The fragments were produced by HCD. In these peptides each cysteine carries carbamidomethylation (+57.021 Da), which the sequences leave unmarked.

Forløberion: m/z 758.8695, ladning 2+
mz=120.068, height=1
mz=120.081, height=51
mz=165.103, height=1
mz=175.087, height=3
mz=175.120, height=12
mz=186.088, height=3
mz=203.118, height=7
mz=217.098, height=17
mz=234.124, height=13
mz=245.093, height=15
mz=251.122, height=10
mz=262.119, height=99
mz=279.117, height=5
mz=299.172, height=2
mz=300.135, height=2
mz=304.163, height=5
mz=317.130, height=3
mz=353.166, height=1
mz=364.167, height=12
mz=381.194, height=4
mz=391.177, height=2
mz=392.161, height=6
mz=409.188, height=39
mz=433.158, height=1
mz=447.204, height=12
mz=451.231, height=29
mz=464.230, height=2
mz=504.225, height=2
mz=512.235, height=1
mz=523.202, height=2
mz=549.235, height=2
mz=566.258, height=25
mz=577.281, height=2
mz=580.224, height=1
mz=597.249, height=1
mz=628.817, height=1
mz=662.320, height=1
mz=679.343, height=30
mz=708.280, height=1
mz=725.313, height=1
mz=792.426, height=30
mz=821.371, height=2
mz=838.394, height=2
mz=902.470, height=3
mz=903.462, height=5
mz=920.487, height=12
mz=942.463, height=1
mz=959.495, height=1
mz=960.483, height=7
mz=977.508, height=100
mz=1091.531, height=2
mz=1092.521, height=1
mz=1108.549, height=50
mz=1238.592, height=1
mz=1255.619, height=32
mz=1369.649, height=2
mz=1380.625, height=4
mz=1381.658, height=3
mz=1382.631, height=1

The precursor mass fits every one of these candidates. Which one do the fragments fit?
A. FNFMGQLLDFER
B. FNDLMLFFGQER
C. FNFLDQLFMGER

Answer: A
Ion types: b and y; matched: 16 for A, 5 for B and 7 for C.

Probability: 99%
Ion assignments:
175.12,y1
304.16,y2
451.23,y3
566.26,y4
679.34,y5
792.43,y6
920.49,y7
977.51,y8
1108.55,y9
1255.62,y10
1369.65,y11
262.12,b2
409.19,b3
597.25,b5
725.31,b6
838.39,b7
549.24,y4-NH3
662.32,y5-NH3
902.47,y7-H2O
903.46,y7-NH3
959.50,y8-H2O
960.48,y8-NH3
1091.53,y9-NH3
1238.59,y10-NH3
245.09,b2-NH3
391.18,b3-H2O
392.16,b3-NH3
523.20,b4-NH3
580.22,b5-NH3
708.28,b6-NH3
821.37,b7-NH3
234.12,a2
381.19,a3
186.09,int(GQ)
251.12,int(FM-CO)
279.12,int(FM)
299.17,int(GQL)
317.13,int(MGQ)
120.08,immonium F